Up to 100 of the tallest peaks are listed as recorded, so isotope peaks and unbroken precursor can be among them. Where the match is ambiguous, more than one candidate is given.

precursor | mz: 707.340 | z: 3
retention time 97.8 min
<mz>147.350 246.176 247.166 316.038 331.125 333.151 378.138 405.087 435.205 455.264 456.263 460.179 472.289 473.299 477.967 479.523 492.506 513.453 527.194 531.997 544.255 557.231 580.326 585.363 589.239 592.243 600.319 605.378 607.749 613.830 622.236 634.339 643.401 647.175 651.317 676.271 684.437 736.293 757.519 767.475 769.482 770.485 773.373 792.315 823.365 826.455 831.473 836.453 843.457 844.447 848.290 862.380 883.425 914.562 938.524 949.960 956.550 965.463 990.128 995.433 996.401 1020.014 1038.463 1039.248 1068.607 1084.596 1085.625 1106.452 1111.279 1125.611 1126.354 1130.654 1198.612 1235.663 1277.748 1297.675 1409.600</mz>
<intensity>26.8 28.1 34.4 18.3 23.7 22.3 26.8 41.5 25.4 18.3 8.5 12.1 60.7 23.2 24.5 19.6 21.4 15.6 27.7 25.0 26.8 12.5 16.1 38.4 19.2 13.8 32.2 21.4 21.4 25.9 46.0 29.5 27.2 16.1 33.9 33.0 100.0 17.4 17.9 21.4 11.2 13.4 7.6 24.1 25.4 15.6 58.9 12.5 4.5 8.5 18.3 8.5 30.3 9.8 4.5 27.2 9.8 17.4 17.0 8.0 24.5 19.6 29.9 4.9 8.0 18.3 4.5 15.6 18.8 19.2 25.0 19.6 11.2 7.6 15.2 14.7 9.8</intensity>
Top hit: NAFTEM(+15.99)LGDFFM(+15.99)VIPSIR
Estimated confidence: strong, 90%
Calculated mass: 2119.0118 Da | Share of listed intensity explained: 24% | Backbone bonds with an ion: 7 of 17 | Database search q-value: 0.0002 | Observed mass: 2118.998 Da
Fragment ions: 472.289 [y4] | 585.363 [y5] | 684.437 [y6] | 831.473 [y7] | 1125.611 [y9] | 1297.675 [y11] | 333.151 [b3] | 823.365 [b7] | 995.433 [b9] | 455.264 [y4-17] | 767.475 [y7-64] | 862.380 [b8-18] | 456.263 [y4-17 isotope]

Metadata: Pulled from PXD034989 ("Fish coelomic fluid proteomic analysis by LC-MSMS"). Digestion enzyme: trypsin. These spectra were measured on timsTOF Pro.